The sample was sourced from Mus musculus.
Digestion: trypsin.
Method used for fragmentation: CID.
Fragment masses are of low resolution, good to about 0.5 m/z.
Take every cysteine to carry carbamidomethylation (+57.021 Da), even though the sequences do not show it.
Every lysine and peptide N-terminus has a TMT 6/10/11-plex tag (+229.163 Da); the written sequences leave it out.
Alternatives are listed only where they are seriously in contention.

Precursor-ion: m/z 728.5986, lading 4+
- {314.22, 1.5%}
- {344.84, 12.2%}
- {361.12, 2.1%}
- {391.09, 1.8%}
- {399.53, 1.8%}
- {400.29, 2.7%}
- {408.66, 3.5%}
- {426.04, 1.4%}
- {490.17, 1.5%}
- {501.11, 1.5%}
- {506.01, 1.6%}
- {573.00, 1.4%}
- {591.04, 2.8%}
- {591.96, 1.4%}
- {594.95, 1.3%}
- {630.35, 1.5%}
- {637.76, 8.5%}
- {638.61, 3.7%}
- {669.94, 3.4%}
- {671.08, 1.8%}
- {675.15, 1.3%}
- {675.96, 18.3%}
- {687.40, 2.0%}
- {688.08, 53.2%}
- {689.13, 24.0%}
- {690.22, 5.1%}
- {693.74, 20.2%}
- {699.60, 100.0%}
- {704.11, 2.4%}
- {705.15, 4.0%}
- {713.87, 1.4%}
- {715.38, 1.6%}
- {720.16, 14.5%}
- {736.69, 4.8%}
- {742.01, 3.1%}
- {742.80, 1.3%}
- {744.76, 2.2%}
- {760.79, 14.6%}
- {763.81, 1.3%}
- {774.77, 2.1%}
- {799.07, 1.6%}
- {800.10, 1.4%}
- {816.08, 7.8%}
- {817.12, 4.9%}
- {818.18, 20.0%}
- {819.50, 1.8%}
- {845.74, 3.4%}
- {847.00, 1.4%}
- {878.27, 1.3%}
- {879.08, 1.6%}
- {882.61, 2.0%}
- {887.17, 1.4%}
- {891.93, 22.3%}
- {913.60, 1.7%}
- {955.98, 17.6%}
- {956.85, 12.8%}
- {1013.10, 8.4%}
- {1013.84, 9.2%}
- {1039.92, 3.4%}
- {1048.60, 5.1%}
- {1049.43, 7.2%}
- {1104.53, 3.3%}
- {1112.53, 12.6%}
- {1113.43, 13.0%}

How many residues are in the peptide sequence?
Length: 22 residues.

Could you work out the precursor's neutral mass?
The neutral mass is 2910.365 Da, from (m/z − 1.00728) × 4.

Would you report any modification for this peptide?
No, nothing to report.

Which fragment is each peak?
y3 (361.12) | y5 (591.04) | y6 (688.08) | y6(2+) (344.84) | y7 (816.08) | y7(2+) (408.66) | b10(2+) (760.79) | b13(2+) (955.98) | b14(2+) (1013.10) | b15(2+) (1048.60) | y10-17 (1113.43) | b16(2+) or b7 (1112.53) | y5 isotope (591.96) | y6 isotope (689.13) | y7 isotope (817.12)

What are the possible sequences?
EIENYPHFFLDFENAQPTEGER (99%)

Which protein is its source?
CYFIP-related Rac1 interactor A (Cyria, Q8BHZ0), residues 11 to 32.

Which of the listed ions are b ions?
b10, b13, b14 and b15.

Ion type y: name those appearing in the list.
y3, y5, y6 and y7.